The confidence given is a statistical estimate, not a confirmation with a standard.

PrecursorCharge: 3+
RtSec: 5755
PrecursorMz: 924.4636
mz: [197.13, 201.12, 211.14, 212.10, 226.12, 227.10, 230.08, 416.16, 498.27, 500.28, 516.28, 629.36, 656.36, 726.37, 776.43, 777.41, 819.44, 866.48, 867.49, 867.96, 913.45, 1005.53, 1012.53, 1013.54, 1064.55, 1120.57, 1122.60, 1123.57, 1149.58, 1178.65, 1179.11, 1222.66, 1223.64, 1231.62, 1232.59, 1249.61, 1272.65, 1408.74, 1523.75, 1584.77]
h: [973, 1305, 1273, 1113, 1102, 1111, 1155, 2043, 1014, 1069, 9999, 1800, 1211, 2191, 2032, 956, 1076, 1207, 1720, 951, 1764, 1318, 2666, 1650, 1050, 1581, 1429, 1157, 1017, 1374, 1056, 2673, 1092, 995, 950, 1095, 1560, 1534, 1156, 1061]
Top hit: NDWLDLRVPIWDQDTQFLPGSQK, 99%
Modified residues: none
Calculated monoisotopic mass: 2770.3715 Da
Error: -0.9 ppm
Explained intensity: 55%
Cleavages seen: 13 of 22
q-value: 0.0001
Source protein: WD repeat-containing protein 74 (Wdr74, Q8VCG3)
Protein positions: 175-197
Measured neutral mass: 2770.369 Da
Residues the ladder does not order: N1-D2, L4-D5, L6-R7, P9-I10, T15-Q16, P19-K23
Labelled peaks:
516.28,y(5)
629.36,y(6)
776.43,y(7)
1005.53,y(9)
1120.57,y(10)
1064.55,y(18)++
230.08,b(2)
416.16,b(3)
913.45,b(7)
1012.53,b(8)
1222.66,b(10)
1408.74,b(11)
1523.75,b(12)
498.27,y(5)-H2O
1231.62,y(11)-NH3
197.13,int(VP)
211.14,int(PI)

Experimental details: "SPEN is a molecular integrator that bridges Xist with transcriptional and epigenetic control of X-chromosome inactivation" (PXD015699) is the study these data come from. The specimen is from Mus musculus. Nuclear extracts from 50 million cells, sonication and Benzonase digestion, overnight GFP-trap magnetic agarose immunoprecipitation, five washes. Conditions of this sample: material: nuclear extract; extract: GFP-trap immunoprecipitate. Digested with trypsin. Data were collected with HCD fragmentation on Q Exactive HF-X.